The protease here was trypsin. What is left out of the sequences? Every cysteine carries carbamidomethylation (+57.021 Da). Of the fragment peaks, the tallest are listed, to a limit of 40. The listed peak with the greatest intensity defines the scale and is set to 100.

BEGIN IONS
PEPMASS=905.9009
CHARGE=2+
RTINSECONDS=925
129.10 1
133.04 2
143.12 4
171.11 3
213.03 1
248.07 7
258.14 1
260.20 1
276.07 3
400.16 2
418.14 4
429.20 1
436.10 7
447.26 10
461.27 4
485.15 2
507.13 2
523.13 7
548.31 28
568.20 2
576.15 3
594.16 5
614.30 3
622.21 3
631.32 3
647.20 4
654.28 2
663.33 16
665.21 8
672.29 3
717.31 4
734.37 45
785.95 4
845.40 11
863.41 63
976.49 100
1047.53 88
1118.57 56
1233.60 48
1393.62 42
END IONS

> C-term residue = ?
K = lysine.

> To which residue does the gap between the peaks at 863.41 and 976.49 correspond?
Gap 113.08: leucine or isoleucine (L/I), residue mass 113.08.

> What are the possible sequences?
AVSCCDAALEADSNSLK - almost certain, 99%

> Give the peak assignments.
y1-H2O	129.10
imm(C(cam))	133.04
a2	143.12
b2	171.11
SC internal	248.07
b3	258.14
y2	260.20
CD internal	276.07
b4-H2O	400.16
CDAA internal	418.14
LEAD internal	429.20
CCD internal	436.10
y4	461.27
SCCD internal	523.13
y5	548.31
y6	663.33
y7	734.37
y8-H2O	845.40
y8	863.41
y9	976.49
y10	1047.53
y11	1118.57
y12	1233.60
y13	1393.62

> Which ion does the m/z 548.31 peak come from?
The annotation at m/z 548.31 is y5, which stands for the last 5 residues (SNSLK), charge 1+.

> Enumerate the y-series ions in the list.
y2, y4, y5, y6, y7, y8, y9, y10, y11, y12 and y13.

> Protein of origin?
DnaK family domain containing protein (BN1205_012935, A0A125YRM9, Toxoplasma gondii), residues 749 to 765.